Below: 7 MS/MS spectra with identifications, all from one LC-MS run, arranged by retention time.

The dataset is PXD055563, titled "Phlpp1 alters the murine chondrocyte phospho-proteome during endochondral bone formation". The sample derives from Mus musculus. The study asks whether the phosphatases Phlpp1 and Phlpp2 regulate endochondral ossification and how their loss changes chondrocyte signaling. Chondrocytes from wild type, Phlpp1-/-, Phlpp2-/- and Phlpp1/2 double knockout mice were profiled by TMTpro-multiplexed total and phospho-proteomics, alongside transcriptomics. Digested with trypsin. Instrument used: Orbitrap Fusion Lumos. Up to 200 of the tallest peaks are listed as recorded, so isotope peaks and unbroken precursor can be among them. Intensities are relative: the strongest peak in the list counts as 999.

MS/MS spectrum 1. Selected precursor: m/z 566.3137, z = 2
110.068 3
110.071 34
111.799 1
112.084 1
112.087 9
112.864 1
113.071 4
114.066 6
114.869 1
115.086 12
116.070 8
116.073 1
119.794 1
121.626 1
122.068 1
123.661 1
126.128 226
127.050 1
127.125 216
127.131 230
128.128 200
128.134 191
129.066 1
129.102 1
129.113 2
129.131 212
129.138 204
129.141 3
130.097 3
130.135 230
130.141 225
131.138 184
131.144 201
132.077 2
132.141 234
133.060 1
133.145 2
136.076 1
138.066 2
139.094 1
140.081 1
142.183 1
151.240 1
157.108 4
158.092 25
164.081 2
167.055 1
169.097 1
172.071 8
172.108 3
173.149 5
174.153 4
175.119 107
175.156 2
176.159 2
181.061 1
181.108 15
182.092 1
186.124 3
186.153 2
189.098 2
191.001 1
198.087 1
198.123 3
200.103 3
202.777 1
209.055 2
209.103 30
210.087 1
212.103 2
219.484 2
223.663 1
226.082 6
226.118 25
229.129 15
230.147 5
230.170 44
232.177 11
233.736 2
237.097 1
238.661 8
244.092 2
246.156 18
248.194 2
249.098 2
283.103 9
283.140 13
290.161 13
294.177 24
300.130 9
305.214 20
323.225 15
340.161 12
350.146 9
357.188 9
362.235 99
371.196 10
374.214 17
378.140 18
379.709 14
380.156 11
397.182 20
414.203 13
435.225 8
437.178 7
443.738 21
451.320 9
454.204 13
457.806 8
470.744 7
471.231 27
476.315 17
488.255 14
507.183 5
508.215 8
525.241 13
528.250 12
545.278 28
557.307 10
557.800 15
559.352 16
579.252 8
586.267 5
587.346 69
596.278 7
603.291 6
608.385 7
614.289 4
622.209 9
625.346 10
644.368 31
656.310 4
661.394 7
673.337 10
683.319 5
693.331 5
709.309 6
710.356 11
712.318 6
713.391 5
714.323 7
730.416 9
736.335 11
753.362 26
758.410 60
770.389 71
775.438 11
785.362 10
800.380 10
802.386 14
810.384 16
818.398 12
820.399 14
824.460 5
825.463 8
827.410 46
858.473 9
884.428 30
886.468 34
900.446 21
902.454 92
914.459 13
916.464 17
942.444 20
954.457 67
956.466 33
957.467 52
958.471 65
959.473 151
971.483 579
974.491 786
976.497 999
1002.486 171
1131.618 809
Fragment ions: 175.12 -> y_1; 246.16 -> y_2; 374.21 -> y_3; 488.26 -> y_4; 545.28 -> y_5; 673.34 -> y_6; 770.39 -> y_7; 362.24 -> b_1; 587.35 -> b_3; 644.37 -> b_4; 758.41 -> b_5; 886.47 -> b_6; 157.11 -> y_1-18; 158.09 -> y_1-17; 229.13 -> y_2-17; 357.19 -> y_3-17; 471.23 -> y_4-17; 528.25 -> y_5-17; 656.31 -> y_6-17; 753.36 -> y_7-17; 559.35 -> a_3; 730.42 -> a_5; 858.47 -> a_6; 557.31 -> parent-18^2; 557.80 -> parent-17^2; 1131.62 -> parent; 112.09 -> R-17 immonium; 129.11 -> R immonium; 305.21 -> cleaved tag; 126.13 -> tag reporter; 127.13 -> tag reporter; 127.13 -> tag reporter; 128.13 -> tag reporter; 128.13 -> tag reporter; 129.13 -> tag reporter; 129.14 -> tag reporter; 129.14 -> tag reporter; 130.14 -> tag reporter; 130.14 -> tag reporter; 131.14 -> tag reporter; 131.14 -> tag reporter; 132.14 -> tag reporter; 133.15 -> tag reporter
Best hit: (+304.21)-GPQGNQAR
Probability correct: 90%
Close rivals: none found
Formula: C40[13C]7H79N15[15N]2O15
Calculated mass: 1130.6117 Da
Explained intensity: 51%
Source protein: Autophagy-related protein 2 homolog B (Atg2b, Q80XK6)

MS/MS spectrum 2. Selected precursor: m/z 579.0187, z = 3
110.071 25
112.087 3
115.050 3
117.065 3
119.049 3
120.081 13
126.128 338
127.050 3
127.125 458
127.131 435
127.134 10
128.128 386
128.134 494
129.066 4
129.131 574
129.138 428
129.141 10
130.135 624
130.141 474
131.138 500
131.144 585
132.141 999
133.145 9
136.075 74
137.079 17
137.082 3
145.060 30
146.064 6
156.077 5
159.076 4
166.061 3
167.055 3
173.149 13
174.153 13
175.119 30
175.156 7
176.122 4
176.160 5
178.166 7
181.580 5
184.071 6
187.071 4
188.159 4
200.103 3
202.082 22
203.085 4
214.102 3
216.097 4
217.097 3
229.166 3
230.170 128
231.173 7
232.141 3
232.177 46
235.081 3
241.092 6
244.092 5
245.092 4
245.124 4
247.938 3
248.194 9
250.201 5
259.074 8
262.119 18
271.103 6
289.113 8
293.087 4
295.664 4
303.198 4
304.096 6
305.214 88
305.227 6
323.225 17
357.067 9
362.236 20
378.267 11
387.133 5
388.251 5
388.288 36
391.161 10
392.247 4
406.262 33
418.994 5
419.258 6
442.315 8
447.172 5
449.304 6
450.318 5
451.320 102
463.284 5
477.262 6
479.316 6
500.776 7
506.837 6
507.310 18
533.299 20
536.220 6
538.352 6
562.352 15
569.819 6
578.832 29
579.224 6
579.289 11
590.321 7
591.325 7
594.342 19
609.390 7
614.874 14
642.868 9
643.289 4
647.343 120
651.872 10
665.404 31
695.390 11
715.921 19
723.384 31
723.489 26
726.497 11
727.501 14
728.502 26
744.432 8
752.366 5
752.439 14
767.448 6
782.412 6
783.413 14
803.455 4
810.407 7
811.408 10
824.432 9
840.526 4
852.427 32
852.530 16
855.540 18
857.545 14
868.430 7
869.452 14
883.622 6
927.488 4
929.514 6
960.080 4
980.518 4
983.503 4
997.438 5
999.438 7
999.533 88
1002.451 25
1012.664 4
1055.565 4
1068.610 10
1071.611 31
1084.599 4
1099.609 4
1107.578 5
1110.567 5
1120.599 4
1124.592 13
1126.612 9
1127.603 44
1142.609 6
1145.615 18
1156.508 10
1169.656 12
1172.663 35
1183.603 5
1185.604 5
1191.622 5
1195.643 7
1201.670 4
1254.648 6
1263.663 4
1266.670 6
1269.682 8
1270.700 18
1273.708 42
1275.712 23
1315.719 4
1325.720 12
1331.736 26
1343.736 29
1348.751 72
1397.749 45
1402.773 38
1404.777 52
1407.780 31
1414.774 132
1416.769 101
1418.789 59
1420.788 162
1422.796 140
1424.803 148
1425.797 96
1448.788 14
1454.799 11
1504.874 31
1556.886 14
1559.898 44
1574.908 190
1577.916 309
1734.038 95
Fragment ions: 451.32 -> y_1; 883.62 -> y_2; 442.32 -> y_2^2; 1012.66 -> y_3; 506.84 -> y_3^2; 614.87 -> y_5^2; 406.26 -> b_1; 507.31 -> b_2; 594.34 -> b_3; 723.38 -> b_4; 852.43 -> b_5; 642.87 -> b_6^2; 562.35 -> y_4-18^2; 378.27 -> a_1; 479.32 -> a_2; 695.39 -> a_4; 824.43 -> a_5; 305.21 -> cleaved tag; 126.13 -> tag reporter; 127.13 -> tag reporter; 127.13 -> tag reporter; 127.13 -> tag reporter; 128.13 -> tag reporter; 128.13 -> tag reporter; 129.13 -> tag reporter; 129.14 -> tag reporter; 129.14 -> tag reporter; 130.14 -> tag reporter; 130.14 -> tag reporter; 131.14 -> tag reporter; 131.14 -> tag reporter; 132.14 -> tag reporter; 133.15 -> tag reporter
Best hit: (+304.21)-TTSEEK(+304.21)K(+304.21)
Probability correct: 90%
Close rivals: none found
Formula: C57[13C]21H134N12[15N]6O24
Calculated mass: 1734.0345 Da
Explained intensity: 65%

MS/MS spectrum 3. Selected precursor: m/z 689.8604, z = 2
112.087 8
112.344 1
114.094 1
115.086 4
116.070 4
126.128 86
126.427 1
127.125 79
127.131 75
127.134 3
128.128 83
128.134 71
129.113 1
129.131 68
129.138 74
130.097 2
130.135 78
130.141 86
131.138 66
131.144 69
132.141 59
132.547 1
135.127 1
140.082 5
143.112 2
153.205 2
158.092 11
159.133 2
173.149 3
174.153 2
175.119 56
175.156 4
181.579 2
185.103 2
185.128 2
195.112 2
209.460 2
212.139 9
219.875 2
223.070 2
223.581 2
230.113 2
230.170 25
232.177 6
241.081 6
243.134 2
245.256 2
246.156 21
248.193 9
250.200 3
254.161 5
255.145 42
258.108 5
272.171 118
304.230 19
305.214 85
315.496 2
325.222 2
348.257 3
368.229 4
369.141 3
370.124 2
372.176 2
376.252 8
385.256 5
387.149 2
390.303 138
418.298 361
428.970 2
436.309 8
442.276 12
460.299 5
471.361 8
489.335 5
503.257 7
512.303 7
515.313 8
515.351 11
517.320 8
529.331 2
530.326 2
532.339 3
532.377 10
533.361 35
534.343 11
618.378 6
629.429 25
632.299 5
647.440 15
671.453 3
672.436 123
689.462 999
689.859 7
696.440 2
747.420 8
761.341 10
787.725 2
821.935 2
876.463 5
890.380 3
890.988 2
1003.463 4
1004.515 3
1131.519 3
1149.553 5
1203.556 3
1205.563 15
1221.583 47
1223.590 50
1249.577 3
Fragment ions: 175.12 -> y_1; 246.16 -> y_2; 503.26 -> y_4; 632.30 -> y_5; 761.34 -> y_6; 890.38 -> y_7; 1003.46 -> y_8; 376.25 -> b_1; 489.34 -> b_2; 618.38 -> b_3; 747.42 -> b_4; 876.46 -> b_5; 1004.52 -> b_6; 158.09 -> y_1-17; 348.26 -> a_1; 689.86 -> parent^2; 112.09 -> R-17 immonium; 129.11 -> R immonium; 305.21 -> cleaved tag; 126.13 -> tag reporter; 127.13 -> tag reporter; 127.13 -> tag reporter; 127.13 -> tag reporter; 128.13 -> tag reporter; 128.13 -> tag reporter; 129.13 -> tag reporter; 129.14 -> tag reporter; 130.14 -> tag reporter; 130.14 -> tag reporter; 131.14 -> tag reporter; 131.14 -> tag reporter; 132.14 -> tag reporter
Best hit: (+304.21)-ALEEEQEAR
Probability correct: 90%
Close rivals: none found
Formula: C51[13C]7H96N14[15N]2O22
Calculated mass: 1377.7061 Da
Explained intensity: 34%
Source protein: Myosin-14 (Myh14, Q6URW6)

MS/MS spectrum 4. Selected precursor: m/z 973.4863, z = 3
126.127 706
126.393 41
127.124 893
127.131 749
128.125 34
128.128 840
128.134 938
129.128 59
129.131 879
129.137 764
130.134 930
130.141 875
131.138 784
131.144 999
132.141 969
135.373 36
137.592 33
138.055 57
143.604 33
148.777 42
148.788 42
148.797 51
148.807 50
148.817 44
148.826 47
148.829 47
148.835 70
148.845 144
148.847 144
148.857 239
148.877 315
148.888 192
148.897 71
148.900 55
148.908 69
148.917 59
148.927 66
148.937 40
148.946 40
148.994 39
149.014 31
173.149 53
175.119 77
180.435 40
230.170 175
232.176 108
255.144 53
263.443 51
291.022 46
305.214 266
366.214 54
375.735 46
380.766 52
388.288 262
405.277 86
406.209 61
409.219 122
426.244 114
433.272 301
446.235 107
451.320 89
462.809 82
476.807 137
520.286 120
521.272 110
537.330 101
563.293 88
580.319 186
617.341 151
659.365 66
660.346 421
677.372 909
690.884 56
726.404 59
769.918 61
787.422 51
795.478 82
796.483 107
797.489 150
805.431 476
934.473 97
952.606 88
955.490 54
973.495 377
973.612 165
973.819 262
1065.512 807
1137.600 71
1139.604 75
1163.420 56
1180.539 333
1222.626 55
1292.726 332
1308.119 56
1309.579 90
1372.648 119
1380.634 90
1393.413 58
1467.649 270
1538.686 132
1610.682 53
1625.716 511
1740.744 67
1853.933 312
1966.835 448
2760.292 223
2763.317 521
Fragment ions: 175.12 -> y_1; 426.24 -> y_4; 580.32 -> y_6; 677.37 -> y_7; 805.43 -> y_8; 934.47 -> y_9; 1065.51 -> y_10; 1180.54 -> y_11; 1309.58 -> y_12; 1467.65 -> y_14; 1538.69 -> y_15; 1625.72 -> y_16; 1740.74 -> y_17; 1966.84 -> y_19; 433.27 -> b_1; 952.61 -> b_3; 476.81 -> b_3^2; 690.88 -> b_7^2; 726.40 -> b_8^2; 769.92 -> b_9^2; 1853.93 -> b_12; 255.14 -> y_2-17; 409.22 -> y_4-17; 563.29 -> y_6-17; 660.35 -> y_7-17; 405.28 -> a_1; 406.21 -> int PPGPG; 305.21 -> cleaved tag; 126.13 -> tag reporter; 127.12 -> tag reporter; 127.13 -> tag reporter; 128.13 -> tag reporter; 128.13 -> tag reporter; 128.13 -> tag reporter; 129.13 -> tag reporter; 129.13 -> tag reporter; 129.14 -> tag reporter; 130.13 -> tag reporter; 130.14 -> tag reporter; 131.14 -> tag reporter; 131.14 -> tag reporter; 132.14 -> tag reporter
Best hit: (+304.21)-QSK(+304.21)PEDSASAEDMEQPPGPGPR
Probability correct: 99%
Close rivals: none found
Formula: C110[13C]14H198N30[15N]4O44S
Calculated mass: 2917.4373 Da
Explained intensity: 72%
Source protein: Gem-associated protein 5 (Gemin5, Q8BX17)

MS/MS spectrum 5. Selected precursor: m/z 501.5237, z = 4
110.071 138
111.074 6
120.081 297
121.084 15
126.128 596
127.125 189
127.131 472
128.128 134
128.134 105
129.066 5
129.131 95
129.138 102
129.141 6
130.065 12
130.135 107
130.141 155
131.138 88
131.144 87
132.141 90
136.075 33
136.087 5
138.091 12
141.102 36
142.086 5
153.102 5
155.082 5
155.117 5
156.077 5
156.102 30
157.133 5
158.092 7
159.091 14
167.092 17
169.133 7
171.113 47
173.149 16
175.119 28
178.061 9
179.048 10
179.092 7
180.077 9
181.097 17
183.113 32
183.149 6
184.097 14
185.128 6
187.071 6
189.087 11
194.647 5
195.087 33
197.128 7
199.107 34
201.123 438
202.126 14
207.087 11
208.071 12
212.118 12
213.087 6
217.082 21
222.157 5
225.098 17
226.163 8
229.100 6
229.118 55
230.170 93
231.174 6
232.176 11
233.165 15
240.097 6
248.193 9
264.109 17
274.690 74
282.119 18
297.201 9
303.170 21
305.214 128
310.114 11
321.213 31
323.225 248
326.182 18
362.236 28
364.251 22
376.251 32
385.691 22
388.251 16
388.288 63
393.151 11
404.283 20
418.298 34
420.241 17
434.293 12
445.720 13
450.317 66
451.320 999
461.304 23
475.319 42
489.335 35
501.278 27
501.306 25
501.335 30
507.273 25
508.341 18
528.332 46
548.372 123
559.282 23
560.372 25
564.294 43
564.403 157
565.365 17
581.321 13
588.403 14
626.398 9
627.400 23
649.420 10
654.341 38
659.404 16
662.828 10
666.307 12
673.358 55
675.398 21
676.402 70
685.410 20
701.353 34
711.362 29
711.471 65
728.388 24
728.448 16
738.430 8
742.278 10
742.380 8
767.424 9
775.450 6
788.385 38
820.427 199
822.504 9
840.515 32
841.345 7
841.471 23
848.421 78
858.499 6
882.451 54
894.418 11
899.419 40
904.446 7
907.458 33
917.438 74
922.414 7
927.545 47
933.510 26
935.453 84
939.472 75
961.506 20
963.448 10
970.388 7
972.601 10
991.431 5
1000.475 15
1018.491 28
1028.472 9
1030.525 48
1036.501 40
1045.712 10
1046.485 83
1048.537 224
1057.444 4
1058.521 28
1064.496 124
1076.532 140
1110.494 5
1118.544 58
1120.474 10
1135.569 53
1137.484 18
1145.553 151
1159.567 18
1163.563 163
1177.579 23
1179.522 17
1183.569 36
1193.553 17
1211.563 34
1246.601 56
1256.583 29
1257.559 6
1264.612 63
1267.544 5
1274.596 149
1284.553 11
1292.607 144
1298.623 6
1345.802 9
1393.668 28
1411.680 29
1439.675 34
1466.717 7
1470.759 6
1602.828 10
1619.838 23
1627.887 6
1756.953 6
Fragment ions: 451.32 -> y_1; 226.16 -> y_1^2; 564.40 -> y_2; 711.47 -> y_3; 840.52 -> y_4; 927.55 -> y_5; 1470.76 -> y_10; 420.24 -> b_1; 767.42 -> b_4; 882.45 -> b_5; 939.47 -> b_6; 1076.53 -> b_7; 1163.56 -> b_8; 1292.61 -> b_9; 1439.68 -> b_10; 434.29 -> y_1-17; 822.50 -> y_4-18; 1058.52 -> b_7-18; 1145.55 -> b_8-18; 1274.60 -> b_9-18; 1048.54 -> a_7; 1135.57 -> a_8; 1264.61 -> a_9; 1411.68 -> a_10; 264.11 -> int GHS-18; 282.12 -> int GHS; 310.11 -> int DGH; 110.07 -> H immonium; 120.08 -> F immonium; 305.21 -> cleaved tag; 126.13 -> tag reporter; 127.13 -> tag reporter; 127.13 -> tag reporter; 128.13 -> tag reporter; 128.13 -> tag reporter; 129.13 -> tag reporter; 129.14 -> tag reporter; 129.14 -> tag reporter; 130.14 -> tag reporter; 130.14 -> tag reporter; 131.14 -> tag reporter; 131.14 -> tag reporter; 132.14 -> tag reporter; 111.07 -> H immonium M+1; 121.08 -> F immonium M+1
Best hit: (+304.21)-DLFSDGHSEFLK(+304.21)
Probability correct: 99%
Close rivals: none found
Formula: C79[13C]14H141N17[15N]4O27
Calculated mass: 2002.0657 Da
Explained intensity: 56%
Source protein: Protein disulfide-isomerase A3 (Pdia3, P27773)

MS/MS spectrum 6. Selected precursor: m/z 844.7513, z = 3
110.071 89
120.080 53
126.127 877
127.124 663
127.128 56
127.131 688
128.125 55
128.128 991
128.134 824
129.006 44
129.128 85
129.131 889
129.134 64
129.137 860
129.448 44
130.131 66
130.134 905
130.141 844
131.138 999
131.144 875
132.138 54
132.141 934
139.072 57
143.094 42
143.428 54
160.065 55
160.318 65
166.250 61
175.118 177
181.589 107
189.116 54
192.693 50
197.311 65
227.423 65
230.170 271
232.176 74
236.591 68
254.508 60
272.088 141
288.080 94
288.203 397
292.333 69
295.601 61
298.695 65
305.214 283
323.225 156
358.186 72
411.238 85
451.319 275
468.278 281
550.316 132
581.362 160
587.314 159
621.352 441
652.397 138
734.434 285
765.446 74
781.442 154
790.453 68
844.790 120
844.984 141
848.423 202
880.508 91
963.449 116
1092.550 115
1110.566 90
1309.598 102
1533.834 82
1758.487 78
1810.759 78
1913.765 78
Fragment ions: 175.12 -> y_1; 288.20 -> y_2; 587.31 -> y_5; 848.42 -> y_7; 963.45 -> y_8; 1309.60 -> y_12; 550.32 -> b_3; 621.35 -> b_4; 734.43 -> b_5; 1110.57 -> b_9; 1092.55 -> b_9-18; 120.08 -> F immonium; 305.21 -> cleaved tag; 126.13 -> tag reporter; 127.12 -> tag reporter; 127.13 -> tag reporter; 127.13 -> tag reporter; 128.13 -> tag reporter; 128.13 -> tag reporter; 128.13 -> tag reporter; 129.13 -> tag reporter; 129.13 -> tag reporter; 129.13 -> tag reporter; 129.14 -> tag reporter; 130.13 -> tag reporter; 130.13 -> tag reporter; 130.14 -> tag reporter; 131.14 -> tag reporter; 131.14 -> tag reporter; 132.14 -> tag reporter; 132.14 -> tag reporter
Best hit: (+304.21)-SASAISSDSISTSADNFSPDLR
Probability correct: 90%
Close rivals: none found
Formula: C99[13C]7H171N27[15N]2O42
Calculated mass: 2531.2312 Da
Explained intensity: 77%
Source protein: Phosphatidylinositol-3,5-bisphosphate 3-phosphatase MTMR2 (Mtmr2, Q9Z2D1)

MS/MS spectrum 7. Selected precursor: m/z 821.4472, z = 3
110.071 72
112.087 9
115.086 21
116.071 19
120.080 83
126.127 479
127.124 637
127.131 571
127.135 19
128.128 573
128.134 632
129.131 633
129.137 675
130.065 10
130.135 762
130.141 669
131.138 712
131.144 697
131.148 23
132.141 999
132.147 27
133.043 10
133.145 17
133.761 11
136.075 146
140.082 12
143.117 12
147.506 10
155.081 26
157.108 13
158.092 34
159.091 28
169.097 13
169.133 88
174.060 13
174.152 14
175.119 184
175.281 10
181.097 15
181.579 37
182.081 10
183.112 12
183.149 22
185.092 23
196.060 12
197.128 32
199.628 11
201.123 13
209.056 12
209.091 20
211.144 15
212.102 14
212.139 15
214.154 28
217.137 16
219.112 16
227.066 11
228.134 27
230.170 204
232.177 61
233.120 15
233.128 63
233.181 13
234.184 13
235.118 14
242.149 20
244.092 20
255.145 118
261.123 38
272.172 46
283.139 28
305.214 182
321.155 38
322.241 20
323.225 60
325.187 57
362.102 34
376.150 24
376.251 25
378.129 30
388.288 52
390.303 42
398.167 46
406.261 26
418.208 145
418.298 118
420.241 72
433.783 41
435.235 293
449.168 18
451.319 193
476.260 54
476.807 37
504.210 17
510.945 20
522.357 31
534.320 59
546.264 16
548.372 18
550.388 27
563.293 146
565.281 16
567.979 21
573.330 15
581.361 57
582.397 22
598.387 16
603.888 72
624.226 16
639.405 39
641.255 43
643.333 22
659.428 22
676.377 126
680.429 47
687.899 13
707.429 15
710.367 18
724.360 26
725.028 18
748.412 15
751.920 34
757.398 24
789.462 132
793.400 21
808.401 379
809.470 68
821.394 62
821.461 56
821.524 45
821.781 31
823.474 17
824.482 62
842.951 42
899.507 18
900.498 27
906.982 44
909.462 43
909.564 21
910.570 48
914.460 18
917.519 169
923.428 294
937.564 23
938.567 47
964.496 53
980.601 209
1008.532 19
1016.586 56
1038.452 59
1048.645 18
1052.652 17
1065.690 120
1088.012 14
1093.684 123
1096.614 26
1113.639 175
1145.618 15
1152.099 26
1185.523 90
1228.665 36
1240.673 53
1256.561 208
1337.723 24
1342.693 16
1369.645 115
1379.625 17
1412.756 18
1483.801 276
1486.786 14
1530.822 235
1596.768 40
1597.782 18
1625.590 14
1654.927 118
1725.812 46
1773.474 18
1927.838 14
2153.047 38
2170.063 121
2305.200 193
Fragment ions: 175.12 -> y_1; 435.24 -> y_3; 808.40 -> y_6; 923.43 -> y_7; 1038.45 -> y_8; 1185.52 -> y_9; 1256.56 -> y_10; 1369.65 -> y_11; 1596.77 -> y_13; 1725.81 -> y_14; 433.78 -> b_2^2; 980.60 -> b_3; 1093.68 -> b_4; 603.89 -> b_5^2; 639.41 -> b_6^2; 1654.93 -> b_9; 157.11 -> y_1-18; 158.09 -> y_1-17; 321.16 -> y_2-17; 418.21 -> y_3-17; 546.26 -> y_4-18; 1065.69 -> a_4; 362.10 -> int DDM; 378.13 -> int FDD; 449.17 -> int AFDD; 112.09 -> R-17 immonium; 120.08 -> F immonium; 136.08 -> Y immonium; 305.21 -> cleaved tag; 126.13 -> tag reporter; 127.12 -> tag reporter; 127.13 -> tag reporter; 127.14 -> tag reporter; 128.13 -> tag reporter; 128.13 -> tag reporter; 129.13 -> tag reporter; 129.14 -> tag reporter; 130.14 -> tag reporter; 130.14 -> tag reporter; 131.14 -> tag reporter; 131.14 -> tag reporter; 131.15 -> tag reporter; 132.14 -> tag reporter; 132.15 -> tag reporter; 133.15 -> tag reporter; 1597.78 -> y_13 M+1
Best hit: (+304.21)-K(+304.21)ENIIAFDDMIEPYR
Probability correct: 99%
Close rivals: none found
Formula: C99[13C]14H178N22[15N]4O32S
Calculated mass: 2461.3172 Da
Explained intensity: 67%
Source protein: Solute carrier family 12 member 2 (Slc12a2, P55012)
Probable co-eluting peptide: (+304.21)-LYVELHRGEEPGQDQDPVQLLSGFPR (4+), giving 272.17 -> y_2; 476.26 -> y_4; 563.29 -> y_5; 581.36 -> b_2; 676.38 -> y_6; 680.43 -> b_3; 789.46 -> y_7; 809.47 -> b_4; 917.52 -> y_8; 1016.59 -> y_9; 1113.64 -> y_10; 1228.67 -> y_11; 1530.82 -> b_10